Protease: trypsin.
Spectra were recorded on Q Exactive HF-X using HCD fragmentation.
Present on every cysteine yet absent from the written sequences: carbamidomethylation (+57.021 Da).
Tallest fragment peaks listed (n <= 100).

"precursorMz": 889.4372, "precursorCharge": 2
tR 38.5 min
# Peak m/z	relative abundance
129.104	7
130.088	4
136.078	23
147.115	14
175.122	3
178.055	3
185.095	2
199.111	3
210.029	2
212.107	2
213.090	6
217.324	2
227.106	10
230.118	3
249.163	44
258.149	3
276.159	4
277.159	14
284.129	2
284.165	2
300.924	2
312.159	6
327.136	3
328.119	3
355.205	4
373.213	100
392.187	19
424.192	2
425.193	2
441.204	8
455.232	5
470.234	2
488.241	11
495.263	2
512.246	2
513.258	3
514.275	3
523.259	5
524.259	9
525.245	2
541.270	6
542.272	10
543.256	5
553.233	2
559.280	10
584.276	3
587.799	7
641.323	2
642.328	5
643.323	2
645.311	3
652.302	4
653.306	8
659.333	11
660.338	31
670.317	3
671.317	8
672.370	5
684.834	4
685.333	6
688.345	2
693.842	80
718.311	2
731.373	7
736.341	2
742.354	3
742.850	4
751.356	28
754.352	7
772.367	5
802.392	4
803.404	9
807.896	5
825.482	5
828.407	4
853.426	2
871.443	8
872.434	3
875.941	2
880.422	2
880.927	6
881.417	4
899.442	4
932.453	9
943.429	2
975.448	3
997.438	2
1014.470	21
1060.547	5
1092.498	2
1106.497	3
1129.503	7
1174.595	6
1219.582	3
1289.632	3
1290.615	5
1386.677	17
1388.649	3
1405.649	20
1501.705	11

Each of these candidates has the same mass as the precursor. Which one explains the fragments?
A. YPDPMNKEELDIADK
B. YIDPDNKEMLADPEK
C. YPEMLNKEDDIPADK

It is B, YIDPDNKEMLADPEK.

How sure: 90%
Explained peaks: 373.213 = y3, 693.842 = y12^2, 249.163 = a2, 751.356 = y13^2, 136.078 = immonium Y, 1405.649 = b12, 392.187 = b3, 1386.677 = y12, 147.115 = y1, 277.159 = b2, 488.241 = y4, 1501.705 = y13, 227.106 = int. PE, 559.280 = y5, 932.453 = y8, 803.404 = y7, 441.204 = int. IDPD, 129.104 = y1-H2O, 587.799 = y10^2, 1174.595 = y10, 685.333 = y12-NH3^2, 541.270 = y5-H2O, 213.090 = int. DP, 672.370 = y6, 455.232 = int. PDNK, 1290.615 = b11, 807.896 = y14^2, 1060.547 = y9, 355.205 = y3-H2O, 276.159 = y2, 130.088 = y1-NH3, 828.407 = b7-H2O, 684.834 = y12-H2O^2, 742.850 = b13-H2O^2, 1219.582 = b10, 645.311 = y11^2, 328.119 = int. DPD, 327.136 = int. PDN, 584.276 = int. PDNKE, 1106.497 = b9, 1289.632 = y11, 975.448 = b8, 258.149 = y2-H2O, 199.111 = int. PE-CO, 742.354 = y13-H2O^2, 470.234 = y4-H2O, 880.422 = prec-H2O^2, 718.311 = b6, 185.095 = int. DP-CO, 284.129 = int. ADP